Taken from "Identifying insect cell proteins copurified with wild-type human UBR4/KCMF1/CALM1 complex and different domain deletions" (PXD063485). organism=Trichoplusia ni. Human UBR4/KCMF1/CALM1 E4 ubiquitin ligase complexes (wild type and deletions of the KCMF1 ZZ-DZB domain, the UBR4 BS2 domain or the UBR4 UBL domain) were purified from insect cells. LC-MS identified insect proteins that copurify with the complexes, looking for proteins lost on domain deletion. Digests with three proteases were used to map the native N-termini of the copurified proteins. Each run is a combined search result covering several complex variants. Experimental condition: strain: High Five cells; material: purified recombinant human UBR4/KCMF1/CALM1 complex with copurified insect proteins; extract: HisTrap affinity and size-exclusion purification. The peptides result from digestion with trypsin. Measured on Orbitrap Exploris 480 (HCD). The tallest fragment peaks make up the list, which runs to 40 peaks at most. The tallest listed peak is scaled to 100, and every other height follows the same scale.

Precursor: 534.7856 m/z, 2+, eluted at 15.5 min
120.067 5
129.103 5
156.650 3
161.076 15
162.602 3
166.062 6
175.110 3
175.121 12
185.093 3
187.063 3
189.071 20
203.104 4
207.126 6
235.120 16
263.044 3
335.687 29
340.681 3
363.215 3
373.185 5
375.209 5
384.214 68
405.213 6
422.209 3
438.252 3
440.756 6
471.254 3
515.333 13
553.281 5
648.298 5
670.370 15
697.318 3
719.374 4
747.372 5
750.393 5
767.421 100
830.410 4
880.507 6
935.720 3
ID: GMIPHKTER
How sure: 0.99
Mods: none
Elemental formula: C45H77N15O13S
Monoisotopic mass: 1067.5546 Da
Explained intensity: 76%
Bonds covered: 5 of 8
Measured neutral mass: 1067.557 Da
Interpreted peaks: a2+ = 161.076, y1+ = 175.121, b2+ = 189.071, internal PH-CO = 207.126, internal PH = 235.120, y5++ = 335.687, internal PHK = 363.215, y6-H2O++ = 375.209, y6++ = 384.214, y3+ = 405.213, y7++ = 440.756, y5+ = 670.370, y6-NH3+ = 750.393, y6+ = 767.421, y7+ = 880.507